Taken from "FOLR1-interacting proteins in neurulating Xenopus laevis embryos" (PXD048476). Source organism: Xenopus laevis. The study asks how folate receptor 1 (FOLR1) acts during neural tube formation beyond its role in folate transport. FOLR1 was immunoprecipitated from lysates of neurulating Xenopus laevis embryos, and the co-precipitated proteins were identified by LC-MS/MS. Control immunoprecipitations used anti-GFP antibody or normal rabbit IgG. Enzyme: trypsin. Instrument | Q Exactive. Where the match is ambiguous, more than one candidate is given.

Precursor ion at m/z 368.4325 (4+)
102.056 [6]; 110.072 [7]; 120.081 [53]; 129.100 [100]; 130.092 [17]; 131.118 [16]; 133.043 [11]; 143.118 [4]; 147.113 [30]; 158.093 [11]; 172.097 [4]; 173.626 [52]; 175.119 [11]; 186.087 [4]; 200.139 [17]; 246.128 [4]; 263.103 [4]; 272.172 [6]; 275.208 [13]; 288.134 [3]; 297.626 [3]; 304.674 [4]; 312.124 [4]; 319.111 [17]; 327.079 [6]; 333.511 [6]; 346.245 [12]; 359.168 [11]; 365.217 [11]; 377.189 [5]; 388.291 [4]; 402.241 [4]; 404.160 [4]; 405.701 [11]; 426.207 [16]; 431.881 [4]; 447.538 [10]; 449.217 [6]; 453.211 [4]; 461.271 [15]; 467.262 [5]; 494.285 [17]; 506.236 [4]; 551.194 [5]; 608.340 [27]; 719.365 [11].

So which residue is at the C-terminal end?
The residue is lysine (K).

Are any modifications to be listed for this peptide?
Yes, the peptide has carbamidomethylation on C2 and oxidation on M5.

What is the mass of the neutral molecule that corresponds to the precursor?
1469.701 Da, calculated as (m/z − 1.00728) × 4.

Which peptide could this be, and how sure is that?
LC(+57.02)DKM(+15.99)AQFDAKK
Probability: 0.99

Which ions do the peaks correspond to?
[(120.081, "Imm-F"), (129.100, "y1-H2O+"), (133.043, "Imm-C(cam)"), (147.113, "y1+"), (173.626, "y3++"), (246.128, "a2+"), (275.208, "y2+"), (304.674, "y5++"), (346.245, "y3+"), (404.160, "C(+57.02)DK internal"), (453.211, "y11+++"), (461.271, "y4+"), (551.194, "C(+57.02)DKM(+15.99) internal"), (608.340, "y5+")]

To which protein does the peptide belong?
Elongation factor 1-gamma-A (eef1g-a, P26642), residues 209 to 220 (not unique: other genes encoding it, 6).